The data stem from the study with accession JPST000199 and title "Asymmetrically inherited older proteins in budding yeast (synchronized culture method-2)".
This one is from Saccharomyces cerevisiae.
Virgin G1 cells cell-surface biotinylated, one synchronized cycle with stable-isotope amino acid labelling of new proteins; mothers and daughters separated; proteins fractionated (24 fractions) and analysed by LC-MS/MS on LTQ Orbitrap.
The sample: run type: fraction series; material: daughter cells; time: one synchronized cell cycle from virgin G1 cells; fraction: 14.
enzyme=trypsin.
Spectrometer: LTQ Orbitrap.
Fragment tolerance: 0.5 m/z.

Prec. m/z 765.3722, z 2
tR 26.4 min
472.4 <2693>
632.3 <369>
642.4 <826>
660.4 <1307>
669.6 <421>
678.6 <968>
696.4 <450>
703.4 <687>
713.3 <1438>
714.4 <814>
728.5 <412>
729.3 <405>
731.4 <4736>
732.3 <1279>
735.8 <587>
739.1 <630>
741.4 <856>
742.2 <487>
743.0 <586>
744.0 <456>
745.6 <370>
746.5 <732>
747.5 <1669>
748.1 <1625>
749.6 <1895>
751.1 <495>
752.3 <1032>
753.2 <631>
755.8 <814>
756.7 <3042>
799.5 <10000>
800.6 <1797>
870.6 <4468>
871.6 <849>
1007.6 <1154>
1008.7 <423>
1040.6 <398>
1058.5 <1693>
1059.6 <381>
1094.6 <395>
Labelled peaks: y7 799.5 | b7 731.4 | y8 870.6 | precursor-18(2+) 756.7 | y4 472.4 | y7 13C 800.6 | b10 1058.5 | b7-18 713.3 | b6 660.4 | b7 13C 732.3 | y9 1007.6 | y12(2+) or b13(2+) 678.6 | y8 13C 871.6 | b6-18 642.4 | a7 703.4 | y9 13C 1008.7 | b10-18 1040.6 | y10 1094.6 | b10 13C 1059.6 | a6 632.3
Sequence: SSFNSHAPTEPISR
Conf.: 90%
Modifications: none; Molecular formula: C65H100N20O23; Theoretical neutral mass: 1528.7270 Da; Error: +1.8 ppm; Taxon: Saccharomyces cerevisiae; Precursor neutral mass: 1528.730 Da; Order not shown by the fragments: S1-N4, P8-E10, P11-R14